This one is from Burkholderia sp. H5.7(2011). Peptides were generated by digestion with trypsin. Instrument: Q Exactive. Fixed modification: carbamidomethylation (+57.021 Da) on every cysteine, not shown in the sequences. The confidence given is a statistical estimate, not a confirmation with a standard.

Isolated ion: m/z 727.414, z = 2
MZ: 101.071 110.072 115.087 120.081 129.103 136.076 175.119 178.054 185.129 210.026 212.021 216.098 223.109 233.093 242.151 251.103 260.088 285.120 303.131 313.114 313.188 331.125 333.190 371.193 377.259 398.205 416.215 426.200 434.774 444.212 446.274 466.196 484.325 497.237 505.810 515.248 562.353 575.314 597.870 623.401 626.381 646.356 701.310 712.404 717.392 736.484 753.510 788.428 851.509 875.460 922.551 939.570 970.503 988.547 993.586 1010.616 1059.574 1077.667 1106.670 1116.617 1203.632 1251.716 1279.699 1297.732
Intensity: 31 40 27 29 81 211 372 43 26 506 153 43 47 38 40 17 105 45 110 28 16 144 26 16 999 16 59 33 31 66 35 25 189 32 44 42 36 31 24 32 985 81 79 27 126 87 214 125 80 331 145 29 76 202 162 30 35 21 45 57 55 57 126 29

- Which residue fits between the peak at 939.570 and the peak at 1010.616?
  Gap of 71.046 observed, consistent with residue mass 71.037 for alanine (A).

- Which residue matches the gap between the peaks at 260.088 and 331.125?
  Taking the difference yields 71.037, in agreement with alanine (A), residue mass 71.037.

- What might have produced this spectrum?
  - SDGALAADIRPLVR | 99%

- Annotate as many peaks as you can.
  175.119: y1
484.325: y4
753.510: y6
434.774: y7++
939.570: y8
1010.616: y9
505.810: y9++
562.353: y10++
597.870: y11++
626.381: y12++
260.088: b3
331.125: b4
444.212: b5
515.248: b6
701.310: b8
970.503: b10
1279.699: b13
623.401: y5-NH3
736.484: y6-NH3
851.509: y7-NH3
922.551: y8-NH3
993.586: y9-NH3
1106.670: y10-NH3
313.114: b4-H2O
426.200: b5-H2O
497.237: b6-H2O
303.131: a4
416.215: a5
1251.716: a13
185.129: int(AL)
242.151: int(GAL)
313.188: int(GALA)
371.193: int(LAAD)

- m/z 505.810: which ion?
  That's y9++ at m/z 505.810, in other words the last 9 residues (AADIRPLVR), charge 2+.

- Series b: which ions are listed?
  b3, b4, b5, b6, b8, b10 and b13.

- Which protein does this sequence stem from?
  Modulator of DNA gyrase family protein (DM43_2557, A0AA89CJ87, Burkholderia cepacia), residues 183 to 196 (shared; other genes: 3).

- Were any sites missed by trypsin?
  Missed cleavages: none.